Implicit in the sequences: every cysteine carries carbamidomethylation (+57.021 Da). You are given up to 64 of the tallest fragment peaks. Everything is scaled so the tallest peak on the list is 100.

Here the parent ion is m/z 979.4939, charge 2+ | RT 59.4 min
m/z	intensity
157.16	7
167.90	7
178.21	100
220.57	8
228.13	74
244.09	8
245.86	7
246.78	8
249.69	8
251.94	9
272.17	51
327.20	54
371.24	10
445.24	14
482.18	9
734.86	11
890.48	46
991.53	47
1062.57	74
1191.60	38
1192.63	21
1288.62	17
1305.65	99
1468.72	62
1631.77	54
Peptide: INVYYNEATGGK[+114.0429]YVPR - 99%
Modified residues: a diglycine remnant of ubiquitin on K12 | Formula: C88H132N24O27 | Calculated monoisotopic mass: 1956.9694 Da | Precursor mass error: +2.0 ppm | Matched intensity: 76% | Bonds covered: 10 of 15 | From protein: Tubulin beta-4B chain (TUBB4B, P68371) | Protein's organism: Homo sapiens | Measured neutral mass: 1956.973 Da | Order not fixed by the main ion series: I1-N2, G10-Y13, P15-R16
Fragment annotation:
b2	228.13
int NE	244.09
y2	272.17
b3	327.20
y3	371.24
y12^2	734.86
y7	890.48
y8	991.53
y9	1062.57
y10	1191.60
y11-NH3	1288.62
y11	1305.65
y12	1468.72
y13	1631.77

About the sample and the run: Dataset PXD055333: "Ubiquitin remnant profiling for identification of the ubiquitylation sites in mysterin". This one is from Homo sapiens. Conditions of this sample: strain: HEK293T; material: cells; genotype: mysterin RING finger mutant (H4014N) overexpression; extract: K-ε-GG ubiquitin remnant peptide enrichment. Digestion enzyme: trypsin. Acquired on Orbitrap Fusion Lumos with HCD.